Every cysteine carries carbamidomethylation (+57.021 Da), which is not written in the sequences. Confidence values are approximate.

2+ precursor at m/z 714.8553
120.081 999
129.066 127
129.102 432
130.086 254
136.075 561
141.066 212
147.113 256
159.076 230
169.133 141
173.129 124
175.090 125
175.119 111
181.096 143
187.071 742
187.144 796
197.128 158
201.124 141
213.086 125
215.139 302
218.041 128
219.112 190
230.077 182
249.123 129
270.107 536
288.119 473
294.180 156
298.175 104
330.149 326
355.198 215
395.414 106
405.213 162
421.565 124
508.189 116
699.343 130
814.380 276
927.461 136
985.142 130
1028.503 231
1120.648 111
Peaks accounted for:
  147.113 y1
  294.180 y2
  699.343 y5
  814.380 y6
  927.461 y7
  1028.503 y8
  187.071 b2
  288.119 b3
  129.102 y1-H2O
  130.086 y1-NH3
  405.213 y3-NH3
  270.107 b3-H2O
  159.076 a2
  187.144 int(TI-CO)
  197.128 int(TI-H2O)
  215.139 int(TI)
  230.077 int(DN)
  120.081 immonium F
  136.075 immonium Y
Peptide call: GETITIDNYQFK (prob. 99%)
PTMs: none
Error: +1.9 ppm
Backbone bonds with an ion: 8 of 11
Species: Proteus mirabilis

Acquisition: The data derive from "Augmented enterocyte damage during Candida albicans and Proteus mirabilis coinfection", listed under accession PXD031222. The study covers Candida albicans and Proteus mirabilis HI4320. Sample conditions: strain: HI4320; medium: KBM cell culture medium; treatment: none (unconditioned medium); time: 5 h. Cleaved with trypsin. Analysis was carried out on Q Exactive HF.